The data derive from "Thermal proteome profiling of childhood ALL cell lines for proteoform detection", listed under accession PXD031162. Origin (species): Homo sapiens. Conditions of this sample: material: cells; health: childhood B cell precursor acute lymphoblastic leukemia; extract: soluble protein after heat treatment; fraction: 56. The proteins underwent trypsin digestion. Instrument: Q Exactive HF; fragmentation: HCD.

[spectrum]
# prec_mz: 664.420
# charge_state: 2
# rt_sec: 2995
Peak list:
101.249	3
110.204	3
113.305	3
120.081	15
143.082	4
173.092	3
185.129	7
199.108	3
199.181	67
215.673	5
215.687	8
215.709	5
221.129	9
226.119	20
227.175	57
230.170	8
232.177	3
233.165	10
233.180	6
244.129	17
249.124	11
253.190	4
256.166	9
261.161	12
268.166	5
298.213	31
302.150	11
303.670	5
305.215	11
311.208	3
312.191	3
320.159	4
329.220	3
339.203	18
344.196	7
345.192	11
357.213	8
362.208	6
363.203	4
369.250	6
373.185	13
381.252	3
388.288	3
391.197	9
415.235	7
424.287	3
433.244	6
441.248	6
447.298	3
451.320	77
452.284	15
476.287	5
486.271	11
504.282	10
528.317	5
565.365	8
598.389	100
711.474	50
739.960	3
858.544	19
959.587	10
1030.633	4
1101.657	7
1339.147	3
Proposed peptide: IIAATFLFK(+304.21)
Chance of being right: 0.99
Runners-up: none found
Calculated monoisotopic mass: 1326.8236 Da
Matched intensity: 77%
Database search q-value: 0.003
Protein: Isopentenyl-diphosphate Delta-isomerase 1 (IDI1, Q13907)
Taxon: Homo sapiens
Observed mass: 1326.825 Da
Ions assigned:
- 598.389: y2
- 451.320: y1
- 199.181: a2
- 227.175: b2
- 711.474: y3
- 298.213: b3
- 226.119: AAT-H2O internal
- 858.544: y4
- 244.129: AAT internal
- 120.081: immonium F
- 452.284: b5-H2O
- 261.161: FL internal
- 249.124: TF internal
- 305.215: intact tag
- 302.150: ATF-H2O internal
- 959.587: y5
- 233.165: FL-CO internal
- 256.166: IAA internal
- 221.129: TF-CO internal
- 391.197: AATF internal
- 357.213: IAAT internal
- 185.129: IA internal
- 1101.657: y7
- 344.196: TFL-H2O internal
- 433.244: ATFL internal
- 362.208: TFL internal
- 369.250: b4
- 320.159: ATF internal
- 1030.633: y6
- 143.082: AA internal
- 173.092: AT internal